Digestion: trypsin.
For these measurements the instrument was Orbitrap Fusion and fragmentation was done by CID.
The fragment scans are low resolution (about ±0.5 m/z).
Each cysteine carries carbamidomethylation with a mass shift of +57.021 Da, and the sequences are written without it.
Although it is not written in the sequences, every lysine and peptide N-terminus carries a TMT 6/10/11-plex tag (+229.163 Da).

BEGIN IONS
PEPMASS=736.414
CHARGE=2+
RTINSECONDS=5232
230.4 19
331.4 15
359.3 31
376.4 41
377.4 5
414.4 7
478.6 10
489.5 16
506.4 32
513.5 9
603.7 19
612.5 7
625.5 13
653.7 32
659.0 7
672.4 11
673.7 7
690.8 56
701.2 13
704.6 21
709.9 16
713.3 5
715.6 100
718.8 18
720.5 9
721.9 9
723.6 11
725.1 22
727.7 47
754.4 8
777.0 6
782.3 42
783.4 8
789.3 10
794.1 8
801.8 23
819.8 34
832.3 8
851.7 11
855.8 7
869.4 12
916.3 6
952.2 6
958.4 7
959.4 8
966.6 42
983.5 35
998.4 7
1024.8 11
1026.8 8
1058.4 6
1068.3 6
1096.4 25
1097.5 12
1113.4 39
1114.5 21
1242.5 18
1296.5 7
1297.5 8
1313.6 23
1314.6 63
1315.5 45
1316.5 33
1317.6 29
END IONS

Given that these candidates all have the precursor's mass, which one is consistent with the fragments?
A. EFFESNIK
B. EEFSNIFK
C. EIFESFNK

A
Matches among the b and y ions: 14 for A, 5 for B and 4 for C.

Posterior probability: 0.99
Annotated peaks: y1 376.4, y2 489.5, y3 603.7, y4 690.8, y5 819.8, y6 966.6, b1 359.3, b2 506.4, b3 653.7, b4 782.3, b5 869.4, b6 983.5, y4-17 673.7, b5-18 851.7, a1 331.4, a2 478.6, a3 625.5, precursor-18^2 727.7, y1 M+1 377.4, b4 M+1 783.4